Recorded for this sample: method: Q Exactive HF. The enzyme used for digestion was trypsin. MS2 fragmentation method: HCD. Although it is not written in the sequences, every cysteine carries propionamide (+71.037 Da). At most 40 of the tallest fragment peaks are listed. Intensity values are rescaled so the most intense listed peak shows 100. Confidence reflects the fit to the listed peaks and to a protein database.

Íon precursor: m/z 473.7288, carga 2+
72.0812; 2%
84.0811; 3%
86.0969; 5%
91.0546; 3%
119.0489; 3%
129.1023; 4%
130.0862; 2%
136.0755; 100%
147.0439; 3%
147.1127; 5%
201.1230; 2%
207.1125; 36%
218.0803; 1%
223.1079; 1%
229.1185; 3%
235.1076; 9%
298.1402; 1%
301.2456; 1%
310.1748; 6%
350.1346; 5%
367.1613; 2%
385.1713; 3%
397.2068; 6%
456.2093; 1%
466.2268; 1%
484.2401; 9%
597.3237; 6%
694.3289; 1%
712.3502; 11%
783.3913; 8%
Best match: YADLSSYK
Estimated probability: 99%
Chemical formula: C43H63N9O15 | Explained intensity: 91% | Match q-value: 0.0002 | Protein: Chlorophyll a-b binding protein, chloroplastic (PANT1444_LOCUS4099, A0A7S0E8X2) | Residues: 113-120 | Order not shown by the fragments: none
What each peak is:
72.0812; 2% (?)
84.0811; 3% (Imm-K-NH3)
86.0969; 5% (Imm-L/I)
91.0546; 3% (?)
119.0489; 3% (?)
129.1023; 4% (y1-H2O)
130.0862; 2% (y1-NH3)
136.0755; 100% (Imm-Y)
147.0439; 3% (?)
147.1127; 5% (y1)
201.1230; 2% (internal LS)
207.1125; 36% (a2)
218.0803; 1% (?)
223.1079; 1% (?)
229.1185; 3% (internal DL)
235.1076; 9% (b2)
298.1402; 1% (?)
301.2456; 1% (?)
310.1748; 6% (y2)
350.1346; 5% (b3)
367.1613; 2% (?)
385.1713; 3% (?)
397.2068; 6% (y3)
456.2093; 1% (?)
466.2268; 1% (y4-H2O)
484.2401; 9% (y4)
597.3237; 6% (y5)
694.3289; 1% (?)
712.3502; 11% (y6)
783.3913; 8% (y7)